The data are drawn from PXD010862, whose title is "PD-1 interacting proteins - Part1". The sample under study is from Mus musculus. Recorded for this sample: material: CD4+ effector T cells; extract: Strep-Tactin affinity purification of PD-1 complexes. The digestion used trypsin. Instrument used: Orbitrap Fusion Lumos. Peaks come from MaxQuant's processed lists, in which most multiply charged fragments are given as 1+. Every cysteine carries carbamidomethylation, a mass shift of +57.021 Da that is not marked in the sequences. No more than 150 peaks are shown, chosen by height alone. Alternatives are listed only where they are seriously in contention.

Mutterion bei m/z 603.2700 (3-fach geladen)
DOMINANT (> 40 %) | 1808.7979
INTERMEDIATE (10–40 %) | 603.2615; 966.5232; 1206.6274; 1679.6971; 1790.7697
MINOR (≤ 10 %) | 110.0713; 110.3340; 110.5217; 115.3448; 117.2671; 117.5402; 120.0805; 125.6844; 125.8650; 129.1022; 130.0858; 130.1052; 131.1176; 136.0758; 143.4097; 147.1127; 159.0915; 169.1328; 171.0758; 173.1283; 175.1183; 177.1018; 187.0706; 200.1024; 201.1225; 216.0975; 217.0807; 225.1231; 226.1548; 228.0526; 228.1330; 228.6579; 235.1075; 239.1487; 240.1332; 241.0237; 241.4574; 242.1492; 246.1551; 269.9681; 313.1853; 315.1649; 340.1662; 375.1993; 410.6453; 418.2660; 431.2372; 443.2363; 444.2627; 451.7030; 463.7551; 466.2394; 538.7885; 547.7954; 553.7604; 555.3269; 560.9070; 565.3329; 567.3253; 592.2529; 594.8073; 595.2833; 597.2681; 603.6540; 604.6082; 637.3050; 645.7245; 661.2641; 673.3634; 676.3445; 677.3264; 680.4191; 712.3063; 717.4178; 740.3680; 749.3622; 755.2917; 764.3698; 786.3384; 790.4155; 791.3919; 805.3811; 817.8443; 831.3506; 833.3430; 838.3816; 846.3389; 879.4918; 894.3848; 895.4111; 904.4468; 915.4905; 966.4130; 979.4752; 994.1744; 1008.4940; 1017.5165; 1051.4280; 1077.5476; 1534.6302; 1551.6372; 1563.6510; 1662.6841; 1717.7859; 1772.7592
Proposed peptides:
* KQELEEICHDLEAR + a calcium ion in place of two protons (+37.947 Da) (site open) - 40%
* something else - 60%
Precursor neutral mass: 1806.788 Da
Fragment matches:
* 175.1183 = y1 +R
* 246.1551 = y2 +A
* 375.1993 = y3 +E
* 1051.4280 = y8
* 1551.6372 = y12
* 1679.6971 = y13 +Q
* 1534.6302 = y12-NH3
* 1662.6841 = y13-NH3
* 831.3506 = y13-H2O 2+
* 239.1487 = b2-H2O
* 240.1332 = b2-NH3
* 120.0805 = b2-H2O 2+
* 597.2681 = p-H2O 3+
* 110.0713 = Imm-H